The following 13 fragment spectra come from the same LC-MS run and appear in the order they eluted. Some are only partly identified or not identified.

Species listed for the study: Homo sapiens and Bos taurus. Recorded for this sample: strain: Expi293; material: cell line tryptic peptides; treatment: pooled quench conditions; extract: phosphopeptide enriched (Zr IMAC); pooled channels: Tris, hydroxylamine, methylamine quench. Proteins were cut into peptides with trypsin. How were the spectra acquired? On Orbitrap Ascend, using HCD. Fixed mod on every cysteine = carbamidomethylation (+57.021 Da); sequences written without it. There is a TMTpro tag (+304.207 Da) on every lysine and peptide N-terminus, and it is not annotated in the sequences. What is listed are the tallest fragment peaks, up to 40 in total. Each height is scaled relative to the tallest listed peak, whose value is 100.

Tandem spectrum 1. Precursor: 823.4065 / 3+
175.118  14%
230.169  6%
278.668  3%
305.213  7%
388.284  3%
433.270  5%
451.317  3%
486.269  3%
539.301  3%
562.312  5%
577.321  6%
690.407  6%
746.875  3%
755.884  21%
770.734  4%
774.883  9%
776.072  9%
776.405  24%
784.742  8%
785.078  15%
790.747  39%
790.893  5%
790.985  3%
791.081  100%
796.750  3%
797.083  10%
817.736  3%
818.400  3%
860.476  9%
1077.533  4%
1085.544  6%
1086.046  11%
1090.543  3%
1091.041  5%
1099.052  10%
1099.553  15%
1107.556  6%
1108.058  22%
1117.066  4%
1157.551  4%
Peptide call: QGSITS(ph)PQANEQSVTPQRR
Chance of being right: 0.80
Could also be: QGSIT(ph)SPQANEQSVTPQRR - 0.10
Organism: Homo sapiens
Peak annotations for the leading candidate:
mz,ion
791.08,p-H3PO4^3 isotope
790.75,p-H3PO4^3
755.88,y13^2
175.12,y1
860.48,b6-H3PO4
305.21,cleaved tag
577.32,b3
690.41,b4
433.27,b1
539.30,y4-NH3
486.27,y8^2
278.67,y4^2
746.88,y13-H2O^2
817.74,p-NH3^3

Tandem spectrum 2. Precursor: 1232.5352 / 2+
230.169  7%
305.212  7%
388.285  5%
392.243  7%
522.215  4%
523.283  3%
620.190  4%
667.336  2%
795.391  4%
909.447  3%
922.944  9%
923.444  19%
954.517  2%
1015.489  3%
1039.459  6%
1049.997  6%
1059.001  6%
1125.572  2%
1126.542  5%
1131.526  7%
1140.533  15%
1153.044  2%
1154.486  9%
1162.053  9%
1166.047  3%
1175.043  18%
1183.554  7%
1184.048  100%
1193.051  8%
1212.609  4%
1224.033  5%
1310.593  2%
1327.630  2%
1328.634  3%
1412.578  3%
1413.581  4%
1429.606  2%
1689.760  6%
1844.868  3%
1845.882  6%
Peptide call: SMGSQEDDSGNKPSS(ph)YS
Chance of being right: 0.50
Could also be: SMGSQEDDSGNKPS(ph)SYS - 0.40; SMGSQEDDSGNKPSSYS(ph) - 0.05
Peak annotations for the leading candidate:
mz,ion
1154.49,b8
922.94,b12^2
305.21,cleaved tag
392.24,b1
1183.55,p-H3PO4^2
1845.88,b12 isotope
1039.46,b7
620.19,y5
1212.61,y9-H3PO4
522.22,y5-H3PO4
1413.58,b11 isotope
795.39,b5
1844.87,b12
1412.58,b11
523.28,b2
1328.63,y10-H3PO4 isotope
667.34,b4
1327.63,y10-H3PO4
954.52,y6-H3PO4
1310.59,y9
1125.57,y8-H3PO4

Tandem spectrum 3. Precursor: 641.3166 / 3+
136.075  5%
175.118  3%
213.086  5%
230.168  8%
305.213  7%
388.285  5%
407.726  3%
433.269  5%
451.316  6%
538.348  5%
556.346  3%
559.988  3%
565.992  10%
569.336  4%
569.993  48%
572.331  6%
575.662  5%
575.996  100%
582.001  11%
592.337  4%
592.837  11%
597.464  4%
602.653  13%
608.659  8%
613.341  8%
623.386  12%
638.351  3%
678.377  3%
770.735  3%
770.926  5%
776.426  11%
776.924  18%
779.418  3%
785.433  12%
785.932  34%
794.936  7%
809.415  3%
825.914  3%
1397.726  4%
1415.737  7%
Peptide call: QSS(ph)S(ph)RFNLSK
Chance of being right: 0.35
Could also be: QS(ph)SS(ph)RFNLSK - 0.30; QS(ph)S(ph)SRFNLSK - 0.15
Peak annotations for the leading candidate:
mz,ion
608.66,p-H3PO4^3
305.21,cleaved tag
451.32,y1
538.35,y2
433.27,b1
569.34,y7-H3PO4^2

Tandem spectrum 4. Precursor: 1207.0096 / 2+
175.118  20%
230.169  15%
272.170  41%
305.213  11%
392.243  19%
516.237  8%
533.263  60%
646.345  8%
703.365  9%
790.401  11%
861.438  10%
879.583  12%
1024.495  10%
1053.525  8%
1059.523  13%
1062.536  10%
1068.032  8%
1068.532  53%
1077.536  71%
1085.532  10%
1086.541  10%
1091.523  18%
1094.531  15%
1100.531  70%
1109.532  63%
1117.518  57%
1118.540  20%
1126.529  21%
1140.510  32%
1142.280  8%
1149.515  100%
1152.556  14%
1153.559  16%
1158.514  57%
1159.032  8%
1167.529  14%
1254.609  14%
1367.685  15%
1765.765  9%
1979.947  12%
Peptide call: SS(ph)SM(ox)S(ph)SLTGAYASGIPSSSR
Chance of being right: 0.15
Could also be: SS(ph)SM(ox)SS(ph)LTGAYASGIPSSSR - 0.15; SSS(ph)M(ox)SS(ph)LTGAYASGIPSSSR - 0.10; SSS(ph)M(ox)S(ph)SLTGAYASGIPSSSR - 0.10
Peak annotations for the leading candidate:
mz,ion
533.26,y5
175.12,y1
392.24,b1
1153.56,y12 isotope
1152.56,y12
305.21,cleaved tag
790.40,y8
861.44,y9
1024.50,y10
703.37,y7
516.24,y5-NH3
646.35,y6

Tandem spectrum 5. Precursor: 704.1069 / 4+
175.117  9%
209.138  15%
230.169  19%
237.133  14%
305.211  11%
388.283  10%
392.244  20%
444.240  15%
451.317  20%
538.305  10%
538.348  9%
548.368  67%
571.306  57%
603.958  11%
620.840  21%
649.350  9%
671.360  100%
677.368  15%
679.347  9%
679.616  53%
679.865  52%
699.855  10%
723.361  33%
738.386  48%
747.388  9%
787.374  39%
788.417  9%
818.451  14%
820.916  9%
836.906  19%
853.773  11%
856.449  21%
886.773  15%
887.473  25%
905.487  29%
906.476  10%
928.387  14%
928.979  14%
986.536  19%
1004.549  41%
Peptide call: SPSEISVHVGIDDTSRNS(ph)PK
Chance of being right: 0.75
Could also be: SPSEISVHVGIDDTS(ph)RNSPK - 0.15; SPSEISVHVGIDDT(ph)SRNSPK - 0.05
Peak annotations for the leading candidate:
mz,ion
548.37,y2
571.31,b8^2
679.62,p-H3PO4^4
679.87,p-H3PO4^4 isotope
738.39,y11-H3PO4^2
1004.55,b7
787.37,y11^2
905.49,b6
887.47,b6-H2O
856.45,y13-H3PO4^2
620.84,b9^2
451.32,y1
392.24,b1
986.54,b7-H2O
836.91,y12^2
209.14,int(VH-CO)
237.13,int(VH)
818.45,b5
603.96,y13^3
305.21,cleaved tag
538.31,y7-H3PO4^2
699.86,p-NH3^4
649.35,b10^2
820.92,b13^2

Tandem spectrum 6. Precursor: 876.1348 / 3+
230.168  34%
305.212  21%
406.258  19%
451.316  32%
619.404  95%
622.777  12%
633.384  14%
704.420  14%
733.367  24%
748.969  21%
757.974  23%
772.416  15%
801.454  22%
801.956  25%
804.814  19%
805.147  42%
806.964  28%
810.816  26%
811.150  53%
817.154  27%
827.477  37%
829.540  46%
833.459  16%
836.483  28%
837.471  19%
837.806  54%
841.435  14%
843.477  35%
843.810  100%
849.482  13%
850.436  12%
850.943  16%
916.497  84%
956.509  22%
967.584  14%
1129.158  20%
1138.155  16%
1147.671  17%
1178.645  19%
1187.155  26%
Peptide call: TLNAET(ph)PKSS(ph)PLPAK
Chance of being right: 0.85
Could also be: TLNAET(ph)PKS(ph)SPLPAK - 0.10
Monoisotopic mass: 2625.4002 Da
Error: -6.7 ppm
Matched intensity: 49%
Organism: Homo sapiens
Peak annotations for the leading candidate:
mz,ion
843.81,p-H3PO4^3 isotope
619.40,y3
916.50,b6-H3PO4
829.54,y5
843.48,p-H3PO4^3
451.32,y1
806.96,y9^2
757.97,y9-H3PO4^2
305.21,cleaved tag
406.26,b1
833.46,b5
850.94,b10-H3PO4^2 isotope
772.42,b8^2
633.38,b3
704.42,b4
850.44,b10-H3PO4^2

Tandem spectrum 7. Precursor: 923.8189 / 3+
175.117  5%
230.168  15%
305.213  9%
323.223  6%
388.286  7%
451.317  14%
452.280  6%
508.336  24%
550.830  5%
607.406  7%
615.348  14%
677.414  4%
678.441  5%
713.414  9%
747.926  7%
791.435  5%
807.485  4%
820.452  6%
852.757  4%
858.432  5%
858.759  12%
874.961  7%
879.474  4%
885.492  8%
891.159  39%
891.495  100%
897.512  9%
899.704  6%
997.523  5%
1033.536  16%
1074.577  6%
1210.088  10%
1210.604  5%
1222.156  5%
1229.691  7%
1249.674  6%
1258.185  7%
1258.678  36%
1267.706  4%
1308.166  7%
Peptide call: FSKEEPVS(ph)SGPEEAVGK
Chance of being right: 0.80
Could also be: FSKEEPVSS(ph)GPEEAVGK - 0.20
Organism: Homo sapiens
Peak annotations for the leading candidate:
mz,ion
891.50,p-H3PO4^3 isotope
891.16,p-H3PO4^3
508.34,y2
451.32,y1
615.35,b5^2
305.21,cleaved tag
713.41,b7^2
1229.69,b5
607.41,y3
747.93,b8-H3PO4^2
452.28,b1
678.44,y4
791.44,b9-H3PO4^2
550.83,b4^2
997.52,b13-H3PO4^2
807.49,y5

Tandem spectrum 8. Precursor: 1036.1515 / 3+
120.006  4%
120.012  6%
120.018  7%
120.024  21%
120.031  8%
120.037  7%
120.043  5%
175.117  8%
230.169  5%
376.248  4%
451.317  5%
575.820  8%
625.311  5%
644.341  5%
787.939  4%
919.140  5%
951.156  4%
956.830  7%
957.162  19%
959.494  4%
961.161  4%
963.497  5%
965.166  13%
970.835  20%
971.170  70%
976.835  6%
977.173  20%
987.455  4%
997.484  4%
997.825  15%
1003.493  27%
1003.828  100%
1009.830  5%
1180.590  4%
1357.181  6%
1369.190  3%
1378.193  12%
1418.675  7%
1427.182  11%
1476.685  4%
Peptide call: AGMSSNQSISS(ph)PVLDAVPRT(ph)PSRER
Chance of being right: 0.45
Could also be: AGMSSNQSIS(ph)SPVLDAVPRT(ph)PSRER - 0.15; AGMSSNQSISS(ph)PVLDAVPRTPS(ph)RER - 0.10; AGMSS(ph)NQSISSPVLDAVPRT(ph)PSRER - 0.05
Peak annotations for the leading candidate:
mz,ion
1003.49,p-H3PO4^3
575.82,y10-H3PO4^2
175.12,y1
644.34,y5
1180.59,b9
376.25,b1
787.94,y14-H3PO4^2

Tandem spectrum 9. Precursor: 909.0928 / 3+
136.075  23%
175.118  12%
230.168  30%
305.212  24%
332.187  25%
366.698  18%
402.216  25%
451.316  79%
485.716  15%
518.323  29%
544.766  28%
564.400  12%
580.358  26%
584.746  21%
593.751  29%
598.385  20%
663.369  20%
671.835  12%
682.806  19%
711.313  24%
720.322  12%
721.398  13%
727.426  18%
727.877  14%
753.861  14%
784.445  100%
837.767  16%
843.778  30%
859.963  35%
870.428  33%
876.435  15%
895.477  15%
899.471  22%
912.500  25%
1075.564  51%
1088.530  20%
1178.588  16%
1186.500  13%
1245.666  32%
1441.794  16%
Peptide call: RSDS(ph)AS(ph)SEPVGIYQGFEK
Chance of being right: 0.90
Could also be: RSDS(ph)ASS(ph)EPVGIYQGFEK - 0.05
Monoisotopic mass: 2724.2694 Da
Error: -4.7 ppm
Matched intensity: 61%
Organism: Homo sapiens
Peak annotations for the leading candidate:
mz,ion
784.45,y4
451.32,y1
1075.56,y6
1245.67,y8
593.75,b8-H3PO4^2
580.36,y2
332.19,b3^2
912.50,y5
402.22,b5-H3PO4^2
305.21,cleaved tag
136.08,imm(Y)
899.47,y14-H3PO4^2
663.37,b3
366.70,b4-H3PO4^2
727.43,y3
1441.79,y10
485.72,b6-H3PO4^2
895.48,y5-NH3
876.44,p-H3PO4^3
721.40,y10^2
1186.50,b8-H3PO4
720.32,b11-H3PO4^2

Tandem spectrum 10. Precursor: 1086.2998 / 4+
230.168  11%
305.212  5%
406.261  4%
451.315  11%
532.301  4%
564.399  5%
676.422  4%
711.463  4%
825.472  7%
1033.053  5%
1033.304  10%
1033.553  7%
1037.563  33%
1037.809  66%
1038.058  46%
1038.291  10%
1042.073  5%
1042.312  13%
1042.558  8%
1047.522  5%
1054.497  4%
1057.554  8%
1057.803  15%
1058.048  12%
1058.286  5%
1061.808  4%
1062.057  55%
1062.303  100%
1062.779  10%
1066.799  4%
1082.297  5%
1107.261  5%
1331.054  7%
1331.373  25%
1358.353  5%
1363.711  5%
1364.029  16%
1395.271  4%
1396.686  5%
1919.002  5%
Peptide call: TGS(ph)NIS(ph)GASSDISLDEQYKHQLEETKK
Chance of being right: 0.30
Could also be: TGS(ph)NISGAS(ph)SDISLDEQYKHQLEETKK - 0.05; TGS(ph)NISGASS(ph)DISLDEQYKHQLEETKK - 0.05; TGS(ph)NISGASSDIS(ph)LDEQYKHQLEETKK - 0.05
Peak annotations for the leading candidate:
mz,ion
451.32,y1
305.21,cleaved tag
532.30,b3-H3PO4
1061.81,p-H3PO4^4
1054.50,b8-H3PO4
406.26,b1

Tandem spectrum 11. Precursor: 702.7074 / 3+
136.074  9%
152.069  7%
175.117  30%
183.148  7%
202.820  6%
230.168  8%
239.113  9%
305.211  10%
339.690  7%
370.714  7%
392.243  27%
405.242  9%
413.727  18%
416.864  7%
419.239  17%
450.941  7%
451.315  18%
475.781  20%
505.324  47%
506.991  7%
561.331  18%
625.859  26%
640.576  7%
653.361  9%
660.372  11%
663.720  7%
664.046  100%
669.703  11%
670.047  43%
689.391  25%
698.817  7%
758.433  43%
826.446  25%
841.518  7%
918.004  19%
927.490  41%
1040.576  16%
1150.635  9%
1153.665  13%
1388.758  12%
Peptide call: SLPSS(ph)PLLTHQSISVR
Chance of being right: 0.90
Could also be: SLPS(ph)SPLLTHQSISVR - 0.10
Monoisotopic mass: 2105.1207 Da
Error: -9.6 ppm
Matched intensity: 56%
Organism: Bos taurus
Peak annotations for the leading candidate:
mz,ion
505.32,b2
758.43,b5-H3PO4
670.05,p-H3PO4^3
927.49,y8
175.12,y1
392.24,b1
625.86,y11^2
689.39,y6
826.45,y7
561.33,y5
413.73,y7^2
1040.58,y9
1153.67,y10
660.37,y12-H3PO4^2
305.21,cleaved tag
239.11,int(TH)

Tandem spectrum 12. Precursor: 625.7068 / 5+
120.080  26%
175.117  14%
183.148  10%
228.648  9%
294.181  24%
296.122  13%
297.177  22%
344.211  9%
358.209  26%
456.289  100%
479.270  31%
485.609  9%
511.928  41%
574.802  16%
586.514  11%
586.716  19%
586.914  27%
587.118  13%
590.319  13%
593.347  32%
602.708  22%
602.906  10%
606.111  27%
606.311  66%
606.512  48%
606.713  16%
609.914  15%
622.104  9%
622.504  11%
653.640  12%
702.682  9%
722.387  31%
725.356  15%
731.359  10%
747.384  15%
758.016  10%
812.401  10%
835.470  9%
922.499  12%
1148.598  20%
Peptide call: RGS(ph)QPSTPRLS(ph)PTFPESIEHPLAR
Chance of being right: 0.55
Could also be: RGS(ph)QPST(ph)PRLSPTFPESIEHPLAR - 0.15; RGS(ph)QPS(ph)TPRLSPTFPESIEHPLAR - 0.10
Peak annotations for the leading candidate:
mz,ion
456.29,y4
606.31,p-H3PO4^5 isotope
606.51,p-H3PO4^5 2nd isotope
593.35,y5
722.39,y6
606.11,p-H3PO4^5
358.21,b4-H3PO4^2
120.08,imm(F)
294.18,b3-H3PO4^2
297.18,y5^2
1148.60,y10
574.80,y10^2
606.71,p-H3PO4^5 3rd isotope
747.38,y13^2
175.12,y1
922.50,y8
835.47,y7
228.65,y4^2
622.10,p-H2O^5

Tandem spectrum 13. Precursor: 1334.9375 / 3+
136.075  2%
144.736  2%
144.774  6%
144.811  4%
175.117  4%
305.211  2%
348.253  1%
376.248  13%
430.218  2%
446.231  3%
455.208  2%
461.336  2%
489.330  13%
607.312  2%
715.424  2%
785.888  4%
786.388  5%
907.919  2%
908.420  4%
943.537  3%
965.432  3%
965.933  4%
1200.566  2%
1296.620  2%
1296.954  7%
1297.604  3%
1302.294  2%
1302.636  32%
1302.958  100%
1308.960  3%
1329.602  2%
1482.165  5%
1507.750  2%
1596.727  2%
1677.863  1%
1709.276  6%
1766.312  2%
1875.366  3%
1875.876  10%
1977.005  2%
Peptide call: AIPELDAYEAEGLALDDEDVEELTAS(ph)QREAAER
Chance of being right: 0.60
Could also be: AIPELDAYEAEGLALDDEDVEELT(ph)ASQREAAER - 0.30
Organism: Homo sapiens
Peak annotations for the leading candidate:
mz,ion
489.33,b2
376.25,b1
786.39,y14-H3PO4^2 isotope
965.93,y17-H3PO4^2 isotope
175.12,y1
908.42,y16-H3PO4^2 isotope
785.89,y14-H3PO4^2
965.43,y17-H3PO4^2
943.54,b6
446.23,y4
907.92,y16-H3PO4^2
607.31,y11-H3PO4^2
461.34,a2
715.42,b4
1302.29,p-H3PO4^3
455.21,int(PELD)
430.22,y7^2
136.08,imm(Y)
305.21,cleaved tag
348.25,a1